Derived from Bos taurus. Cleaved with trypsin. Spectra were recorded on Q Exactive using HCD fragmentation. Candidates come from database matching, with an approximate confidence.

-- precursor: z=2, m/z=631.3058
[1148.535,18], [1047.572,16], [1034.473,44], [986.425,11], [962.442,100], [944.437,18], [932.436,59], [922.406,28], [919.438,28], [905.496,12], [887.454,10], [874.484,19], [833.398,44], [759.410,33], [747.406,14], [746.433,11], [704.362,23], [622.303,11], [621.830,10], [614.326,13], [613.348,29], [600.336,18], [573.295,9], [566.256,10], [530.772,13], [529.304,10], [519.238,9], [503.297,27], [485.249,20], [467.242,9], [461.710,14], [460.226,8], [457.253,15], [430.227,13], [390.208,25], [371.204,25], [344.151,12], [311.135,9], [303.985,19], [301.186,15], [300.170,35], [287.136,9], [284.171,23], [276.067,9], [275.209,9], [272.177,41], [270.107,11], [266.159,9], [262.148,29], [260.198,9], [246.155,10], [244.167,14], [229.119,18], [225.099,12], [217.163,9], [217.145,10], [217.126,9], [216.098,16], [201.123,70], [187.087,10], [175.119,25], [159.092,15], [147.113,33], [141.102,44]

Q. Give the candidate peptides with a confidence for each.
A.
#1 IWEETEQQAK, probability 99%

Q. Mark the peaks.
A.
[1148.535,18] [?], [1047.572,16] [?], [1034.473,44] [?], [986.425,11] [?], [962.442,100] [y_8], [944.437,18] [y_8-H2O], [932.436,59] [?], [922.406,28] [?], [919.438,28] [?], [905.496,12] [?], [887.454,10] [?], [874.484,19] [?], [833.398,44] [y_7], [759.410,33] [?], [747.406,14] [?], [746.433,11] [?], [704.362,23] [y_6], [622.303,11] [precursor-H2O++], [621.830,10] [?], [614.326,13] [?], [613.348,29] [?], [600.336,18] [?], [573.295,9] [?], [566.256,10] [y_9-NH3++], [530.772,13] [?], [529.304,10] [?], [519.238,9] [?], [503.297,27] [?], [485.249,20] [?], [467.242,9] [?], [461.710,14] [?], [460.226,8] [?], [457.253,15] [?], [430.227,13] [?], [390.208,25] [?], [371.204,25] [?], [344.151,12] [?], [311.135,9] [?], [303.985,19] [?], [301.186,15] [?], [300.170,35] [b_2], [287.136,9] [?], [284.171,23] [?], [276.067,9] [?], [275.209,9] [?], [272.177,41] [a_2], [270.107,11] [?], [266.159,9] [?], [262.148,29] [?], [260.198,9] [?], [246.155,10] [?], [244.167,14] [?], [229.119,18] [?], [225.099,12] [?], [217.163,9] [?], [217.145,10] [?], [217.126,9] [?], [216.098,16] [?], [201.123,70] [y_2-NH3], [187.087,10] [?], [175.119,25] [?], [159.092,15] [Imm-W], [147.113,33] [y_1], [141.102,44] [?]

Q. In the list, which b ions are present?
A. b2.

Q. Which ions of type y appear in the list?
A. y1, y6, y7 and y8.